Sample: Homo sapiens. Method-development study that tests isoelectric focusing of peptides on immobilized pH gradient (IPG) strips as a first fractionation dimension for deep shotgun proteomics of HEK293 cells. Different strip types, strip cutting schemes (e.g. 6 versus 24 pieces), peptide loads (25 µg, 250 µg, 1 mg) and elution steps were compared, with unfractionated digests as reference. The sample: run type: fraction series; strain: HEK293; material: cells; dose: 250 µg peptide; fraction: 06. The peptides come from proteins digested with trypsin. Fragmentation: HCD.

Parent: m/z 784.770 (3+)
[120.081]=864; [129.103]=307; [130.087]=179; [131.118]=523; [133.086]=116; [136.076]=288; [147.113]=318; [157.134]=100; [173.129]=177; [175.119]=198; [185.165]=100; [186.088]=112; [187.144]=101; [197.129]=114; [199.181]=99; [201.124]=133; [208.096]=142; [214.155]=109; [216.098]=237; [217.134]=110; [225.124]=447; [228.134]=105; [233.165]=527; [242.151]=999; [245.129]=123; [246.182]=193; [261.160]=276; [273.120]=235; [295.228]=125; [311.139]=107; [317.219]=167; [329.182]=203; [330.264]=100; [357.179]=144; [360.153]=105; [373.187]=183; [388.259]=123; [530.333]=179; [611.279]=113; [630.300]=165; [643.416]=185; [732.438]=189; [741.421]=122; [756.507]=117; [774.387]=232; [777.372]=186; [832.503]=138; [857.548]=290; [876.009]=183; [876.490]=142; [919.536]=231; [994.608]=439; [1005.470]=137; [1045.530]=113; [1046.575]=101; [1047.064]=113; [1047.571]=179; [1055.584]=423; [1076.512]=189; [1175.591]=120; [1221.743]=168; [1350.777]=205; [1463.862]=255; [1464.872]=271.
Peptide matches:
- IQSGQSSTVIENIHTIIAAAAVK selected as M+1 (prob. 90%)
Modified residues: none
Bonds covered: 15 of 22
Protein match: Ubiquitin carboxyl-terminal hydrolase 24 (USP24, Q9UPU5)
Position in protein: 481-503
Observed mass: 2351.288 Da (M+1 peak)
Order not shown by the fragments: I1-Q2, G4-S6, S7-V9, N12-I13
Matched peaks: 129.103 is y1-H2O | 130.087 is y1-NH3 | 147.113 is y1 | 173.129 is internal-TV-CO | 186.088 is internal-GQ | 201.124 is internal-TV | 214.155 is a2 | 216.098 is internal-QS | 225.124 is b2-NH3 | 228.134 is internal-NI | 242.151 is b2 | 246.182 is y2 | 273.120 is internal-QSG | 317.219 is y3 | 329.182 is b3 | 357.179 is internal-IEN | 360.153 is internal-SGQS | 388.259 is y4 | 530.333 is y6 | 643.416 is y7 | 732.438 is y14 2+ | 756.507 is y8 | 857.548 is y9 | 876.009 is y17 2+ | 994.608 is y10 | 1046.575 is y21-H2O 2+ | 1047.064 is y21-NH3 2+ | 1047.571 is y21-NH3 2+ isotope | 1055.584 is y21 2+ | 1221.743 is y12 | 1350.777 is y13 | 1463.862 is y14 | 1464.872 is y14 isotope